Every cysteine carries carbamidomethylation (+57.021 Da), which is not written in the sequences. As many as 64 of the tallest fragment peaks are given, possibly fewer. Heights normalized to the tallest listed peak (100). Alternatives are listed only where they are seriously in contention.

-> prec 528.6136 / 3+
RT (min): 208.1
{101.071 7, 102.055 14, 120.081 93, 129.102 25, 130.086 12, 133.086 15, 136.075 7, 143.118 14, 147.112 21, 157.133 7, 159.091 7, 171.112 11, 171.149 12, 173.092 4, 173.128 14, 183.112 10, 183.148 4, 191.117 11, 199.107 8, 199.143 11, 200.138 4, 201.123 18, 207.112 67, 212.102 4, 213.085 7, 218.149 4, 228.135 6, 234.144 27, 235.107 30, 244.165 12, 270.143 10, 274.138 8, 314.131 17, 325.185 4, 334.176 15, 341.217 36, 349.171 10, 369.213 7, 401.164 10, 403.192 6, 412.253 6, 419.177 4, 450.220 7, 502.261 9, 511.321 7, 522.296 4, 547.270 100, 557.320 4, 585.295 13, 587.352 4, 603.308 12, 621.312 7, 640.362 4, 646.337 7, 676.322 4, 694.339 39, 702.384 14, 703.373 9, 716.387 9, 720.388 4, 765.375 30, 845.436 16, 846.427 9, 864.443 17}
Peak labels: [(147.112, "y1"), (234.144, "y2"), (349.171, "y3"), (450.220, "y4"), (547.270, "y5"), (274.138, "y5 2+"), (694.339, "y6"), (765.375, "y7"), (864.443, "y8"), (235.107, "b2"), (334.176, "b3"), (720.388, "b7"), (129.102, "y1-H2O"), (130.086, "y1-NH3"), (676.322, "y6-H2O"), (846.427, "y8-H2O"), (603.308, "b6-H2O"), (702.384, "b7-H2O"), (207.112, "a2"), (143.118, "VA-CO internal"), (171.112, "VA internal"), (171.149, "VV-CO internal"), (173.128, "VT-CO internal"), (183.112, "VT-H2O internal"), (199.107, "PT internal"), (199.143, "VV internal"), (201.123, "VT internal"), (314.131, "PTD internal"), (401.164, "PTDS internal"), (120.081, "immonium F")]
Rank 1: SFVVTSVVAFPTDSK
Estimated confidence: 99%
Competing matches: -
Molecular formula: C73H114N16O23; Cleavages seen: 10 of 14; Measured neutral mass: 1582.819 Da

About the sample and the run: Sample organism: Homo sapiens. Recorded for this sample: material: colorectal tissue, microdissected cells (FFPE); clinical group: normal mucosa. Proteolysis was carried out with trypsin. For these spectra the fragmentation method was HCD.